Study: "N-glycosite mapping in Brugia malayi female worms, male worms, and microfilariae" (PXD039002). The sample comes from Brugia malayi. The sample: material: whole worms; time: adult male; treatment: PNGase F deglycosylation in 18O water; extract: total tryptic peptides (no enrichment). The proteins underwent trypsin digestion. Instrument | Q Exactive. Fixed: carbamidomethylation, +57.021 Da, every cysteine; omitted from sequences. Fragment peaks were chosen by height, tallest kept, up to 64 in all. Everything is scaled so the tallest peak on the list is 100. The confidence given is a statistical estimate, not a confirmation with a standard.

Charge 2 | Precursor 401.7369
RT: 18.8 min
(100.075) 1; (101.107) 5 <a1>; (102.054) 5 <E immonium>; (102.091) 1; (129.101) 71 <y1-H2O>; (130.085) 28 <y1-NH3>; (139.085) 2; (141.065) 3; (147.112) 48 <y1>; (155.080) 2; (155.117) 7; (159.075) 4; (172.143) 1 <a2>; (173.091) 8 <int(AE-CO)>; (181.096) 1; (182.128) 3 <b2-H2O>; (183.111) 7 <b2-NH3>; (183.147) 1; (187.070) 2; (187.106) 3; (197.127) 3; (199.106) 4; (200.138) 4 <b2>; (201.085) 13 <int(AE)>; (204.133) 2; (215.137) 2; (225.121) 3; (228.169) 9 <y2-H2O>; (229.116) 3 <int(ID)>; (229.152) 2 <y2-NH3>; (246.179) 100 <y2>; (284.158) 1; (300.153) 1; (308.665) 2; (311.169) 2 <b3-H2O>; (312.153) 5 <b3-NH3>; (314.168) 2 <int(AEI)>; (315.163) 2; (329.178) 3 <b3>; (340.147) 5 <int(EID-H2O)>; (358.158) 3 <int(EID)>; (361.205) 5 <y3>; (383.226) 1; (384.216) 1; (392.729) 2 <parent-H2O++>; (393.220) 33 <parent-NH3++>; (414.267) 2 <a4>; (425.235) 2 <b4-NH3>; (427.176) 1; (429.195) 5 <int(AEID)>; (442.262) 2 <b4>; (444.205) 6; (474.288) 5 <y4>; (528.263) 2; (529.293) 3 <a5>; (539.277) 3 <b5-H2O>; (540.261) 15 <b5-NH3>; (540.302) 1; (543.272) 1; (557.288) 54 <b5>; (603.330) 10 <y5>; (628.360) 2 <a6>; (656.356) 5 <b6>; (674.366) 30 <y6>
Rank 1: KAEIDVK
Probability: 99%
Monoisotopic mass: 801.4596 Da
Precursor error: -0.5 ppm
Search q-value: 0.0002
Source protein: BMA-IFB-1, isoform b (bma-ifb-1, A0A0J9XVJ6)
Residues: 151-157